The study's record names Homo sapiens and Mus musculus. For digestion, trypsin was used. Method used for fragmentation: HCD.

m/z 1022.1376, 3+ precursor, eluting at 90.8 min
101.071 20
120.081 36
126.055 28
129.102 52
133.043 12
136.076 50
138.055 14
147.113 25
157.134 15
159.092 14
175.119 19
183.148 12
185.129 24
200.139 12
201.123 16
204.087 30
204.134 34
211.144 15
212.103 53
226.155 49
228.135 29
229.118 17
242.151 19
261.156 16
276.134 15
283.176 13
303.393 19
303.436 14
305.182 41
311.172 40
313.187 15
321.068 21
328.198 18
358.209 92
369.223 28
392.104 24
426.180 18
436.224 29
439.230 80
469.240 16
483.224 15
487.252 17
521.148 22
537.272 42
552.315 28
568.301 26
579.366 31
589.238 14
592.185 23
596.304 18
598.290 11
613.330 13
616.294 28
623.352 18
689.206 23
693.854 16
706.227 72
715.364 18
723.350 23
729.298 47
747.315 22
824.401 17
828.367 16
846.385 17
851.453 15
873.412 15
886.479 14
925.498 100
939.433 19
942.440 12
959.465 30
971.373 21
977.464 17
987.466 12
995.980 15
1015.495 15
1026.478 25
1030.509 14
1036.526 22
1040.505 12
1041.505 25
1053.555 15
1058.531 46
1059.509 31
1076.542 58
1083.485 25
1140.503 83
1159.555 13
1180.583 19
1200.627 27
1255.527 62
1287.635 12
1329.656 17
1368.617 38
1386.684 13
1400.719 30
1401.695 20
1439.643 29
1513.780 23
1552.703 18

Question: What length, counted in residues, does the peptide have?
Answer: 27 residues long.

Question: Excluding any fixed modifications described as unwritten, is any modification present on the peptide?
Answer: Yes. Modification list: carbamidomethylation on C1, carbamidomethylation on C2 and carbamidomethylation on C10.

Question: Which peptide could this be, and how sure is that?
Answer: C[Carbamidomethyl]C[Carbamidomethyl]AEANPPAC[Carbamidomethyl]YGTVLAEFQPLVEEPKN
Match probability: 99%

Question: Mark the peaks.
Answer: 261.156 = y2+ | 358.209 = y3+ | 487.252 = y4+ | 616.294 = y5+ | 715.364 = y6+ | 925.498 = y8+ | 1053.555 = y9+ | 1200.627 = y10+ | 1329.656 = y11+ | 1400.719 = y12+ | 1513.780 = y13+ | 321.068 = b2+ | 392.104 = b3+ | 521.148 = b4+ | 592.185 = b5+ | 706.227 = b6+ | 971.373 = b9+ | 469.240 = y4-H2O+ | 598.290 = y5-H2O+ | 1036.526 = y9-NH3+ | 689.206 = b6-NH3+ | 133.043 = a1+ | 426.180 = int. PPAC[Carbamidomethyl] | 568.301 = int. PLVEE | 101.071 = imm Q | 120.081 = imm F | 136.076 = imm Y

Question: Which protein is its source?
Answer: Albumin (Alb, P07724, Mus musculus), residues 384 to 410.

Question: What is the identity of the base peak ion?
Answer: m/z 925.498 = y8+; the last 8 residues (PLVEEPKN), charge 1+.

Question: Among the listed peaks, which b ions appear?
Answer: b2, b3, b4, b5, b6 and b9.

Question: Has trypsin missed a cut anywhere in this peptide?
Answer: 1 missed: after K26.